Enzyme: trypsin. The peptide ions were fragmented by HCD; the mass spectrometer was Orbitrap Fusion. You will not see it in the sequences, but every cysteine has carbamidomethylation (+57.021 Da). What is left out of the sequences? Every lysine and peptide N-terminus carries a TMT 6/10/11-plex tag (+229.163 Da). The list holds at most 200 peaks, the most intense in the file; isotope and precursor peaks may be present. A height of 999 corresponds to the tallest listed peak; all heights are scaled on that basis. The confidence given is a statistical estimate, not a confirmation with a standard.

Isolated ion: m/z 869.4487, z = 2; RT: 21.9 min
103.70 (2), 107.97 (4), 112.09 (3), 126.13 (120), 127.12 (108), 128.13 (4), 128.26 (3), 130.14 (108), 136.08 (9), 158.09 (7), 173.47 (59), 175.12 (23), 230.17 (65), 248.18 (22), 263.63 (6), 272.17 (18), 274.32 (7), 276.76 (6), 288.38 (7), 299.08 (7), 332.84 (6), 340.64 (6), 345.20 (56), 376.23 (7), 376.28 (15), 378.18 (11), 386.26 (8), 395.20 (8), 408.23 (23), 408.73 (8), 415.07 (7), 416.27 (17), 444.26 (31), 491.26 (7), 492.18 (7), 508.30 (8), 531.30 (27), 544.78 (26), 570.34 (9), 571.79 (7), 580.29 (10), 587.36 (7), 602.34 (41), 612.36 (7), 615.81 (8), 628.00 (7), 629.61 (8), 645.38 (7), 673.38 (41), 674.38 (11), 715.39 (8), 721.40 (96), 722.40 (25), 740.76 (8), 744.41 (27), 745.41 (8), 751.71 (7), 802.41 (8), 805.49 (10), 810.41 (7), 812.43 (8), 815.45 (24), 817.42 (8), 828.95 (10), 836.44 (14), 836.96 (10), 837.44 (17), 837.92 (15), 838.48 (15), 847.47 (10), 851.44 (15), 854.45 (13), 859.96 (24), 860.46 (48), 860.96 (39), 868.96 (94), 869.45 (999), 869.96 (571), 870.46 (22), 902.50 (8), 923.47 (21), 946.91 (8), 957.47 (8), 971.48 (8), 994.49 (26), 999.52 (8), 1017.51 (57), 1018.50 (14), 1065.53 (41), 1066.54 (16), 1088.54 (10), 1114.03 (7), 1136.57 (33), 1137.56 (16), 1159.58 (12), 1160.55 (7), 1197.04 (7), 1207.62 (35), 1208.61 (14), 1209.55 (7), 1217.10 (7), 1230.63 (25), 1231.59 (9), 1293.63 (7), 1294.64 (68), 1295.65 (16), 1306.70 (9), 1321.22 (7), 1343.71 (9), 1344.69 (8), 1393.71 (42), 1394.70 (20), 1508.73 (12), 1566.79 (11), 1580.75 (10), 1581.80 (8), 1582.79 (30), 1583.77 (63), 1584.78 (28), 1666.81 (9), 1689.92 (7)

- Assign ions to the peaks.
  y1 +R 175.12; y3 +YG 395.20; y4 +L 508.30; y7 +AAA 721.40; y8 +D 836.44; y9 +S 923.47; y10 +A 994.49; y11 +A 1065.53; y12 +A 1136.57; y13 +A 1207.62; y14 +S 1294.64; y15 +V 1393.71; b1 +D 345.20; b2 +V 444.26; b3 +S 531.30; b4 +A 602.34; b5 +A 673.38; b6 +A 744.41; b7 +A 815.45; b9 +SD 1017.51; b10 +A 1088.54; b11 +A 1159.58; b12 +A 1230.63; b13 +L 1343.71; y1-NH3 158.09; y3-NH3 378.18; y4-NH3 491.26; b9-H2O 999.52; a2 416.27; a5 645.38; p-H2O++ 860.46; p++ 869.45; Imm-R-NH3 112.09; Imm-Y 136.08; intact tag 230.17; reporter ion 126.13; reporter ion 127.12; reporter ion 128.13; reporter ion 130.14; b5 13C 674.38; y7 13C 722.40; b6 13C 745.41; p-H2O++ 13C 860.96; p++ 13C 869.96; p++ 13C2 870.46; y12 13C 1137.56; y14 13C 1295.65; y15 13C 1394.70

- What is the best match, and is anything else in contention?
  DVSAAAASDAAALYGR (0.90)

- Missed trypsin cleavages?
  Zero.

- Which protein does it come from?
  Flagellar associated protein (CHLRE_02g080150v5, A0A2K3E0I7), residues 334 to 349.

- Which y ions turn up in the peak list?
  y1, y3, y4, y7, y8, y9, y10, y11, y12, y13, y14 and y15.

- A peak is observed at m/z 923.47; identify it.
  Assignment for m/z 923.47: y9, i.e. the last 9 residues (SDAAALYGR), charge 1+.